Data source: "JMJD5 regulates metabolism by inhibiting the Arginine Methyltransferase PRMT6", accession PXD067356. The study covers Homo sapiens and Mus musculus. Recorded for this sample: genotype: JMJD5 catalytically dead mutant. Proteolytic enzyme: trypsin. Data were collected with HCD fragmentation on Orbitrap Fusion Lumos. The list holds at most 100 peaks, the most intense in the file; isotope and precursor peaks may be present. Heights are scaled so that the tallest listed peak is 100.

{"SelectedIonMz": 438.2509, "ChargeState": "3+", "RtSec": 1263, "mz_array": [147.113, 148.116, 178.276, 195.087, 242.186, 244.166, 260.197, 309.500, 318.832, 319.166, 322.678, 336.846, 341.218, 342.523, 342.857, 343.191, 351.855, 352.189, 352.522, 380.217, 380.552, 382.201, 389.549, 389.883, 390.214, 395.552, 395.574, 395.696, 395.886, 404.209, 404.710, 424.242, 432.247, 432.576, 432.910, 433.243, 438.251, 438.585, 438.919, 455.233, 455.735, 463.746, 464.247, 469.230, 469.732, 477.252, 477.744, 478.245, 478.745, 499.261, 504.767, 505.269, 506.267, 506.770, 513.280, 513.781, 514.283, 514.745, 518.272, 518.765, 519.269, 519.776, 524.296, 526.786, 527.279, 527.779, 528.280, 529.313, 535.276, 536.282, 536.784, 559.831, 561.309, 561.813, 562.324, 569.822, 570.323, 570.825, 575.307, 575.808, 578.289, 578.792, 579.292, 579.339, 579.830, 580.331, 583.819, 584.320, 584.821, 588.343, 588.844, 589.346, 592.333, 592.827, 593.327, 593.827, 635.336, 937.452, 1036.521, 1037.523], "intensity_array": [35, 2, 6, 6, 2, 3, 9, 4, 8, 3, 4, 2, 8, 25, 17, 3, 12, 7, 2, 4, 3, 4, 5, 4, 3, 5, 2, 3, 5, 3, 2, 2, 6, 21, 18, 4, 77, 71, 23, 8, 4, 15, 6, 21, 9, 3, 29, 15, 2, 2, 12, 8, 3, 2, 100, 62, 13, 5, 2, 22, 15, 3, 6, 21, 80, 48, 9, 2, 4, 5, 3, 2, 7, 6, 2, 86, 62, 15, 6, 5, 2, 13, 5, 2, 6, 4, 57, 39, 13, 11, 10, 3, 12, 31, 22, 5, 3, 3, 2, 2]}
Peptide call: HGHRRYFVLK (firm, 99%)
Modifications: none; Molecular formula: C61H93N21O12; Error: -0.3 ppm; Explained intensity: 50%; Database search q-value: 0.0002
Annotated peaks:
y1 147.113
y1 13C 148.116
b2 195.087
y2-H2O 242.186
y2 260.197
b5++ 322.678
b6-NH3++ 395.696
b6++ 404.209
b6++ 13C 404.710
precursor-H2O+++ 432.247
precursor-NH3+++ 432.576
precursor-NH3+++ 13C 432.910
precursor-NH3+++ 13C2 433.243
precursor+++ 438.251
precursor+++ 13C 438.585
precursor+++ 13C2 438.919
b7-NH3++ 469.230
b7-NH3++ 13C 469.732
b7++ 477.744
b7++ 13C 478.245
b7++ 13C2 478.745
b8-H2O++ 518.272
b8-NH3++ 518.765
b8-NH3++ 13C 519.269
b8++ 527.279
b8++ 13C 527.779
b8++ 13C2 528.280
y8++ 559.831
b9-NH3++ 575.307
b9-NH3++ 13C 575.808
y9-NH3++ 579.830
y9-NH3++ 13C 580.331
b9++ 583.819
b9++ 13C 584.320
b9++ 13C2 584.821
y9++ 588.343
y9++ 13C 588.844
y9++ 13C2 589.346
b7-NH3 937.452
b8-NH3 1036.521
b8-NH3 13C 1037.523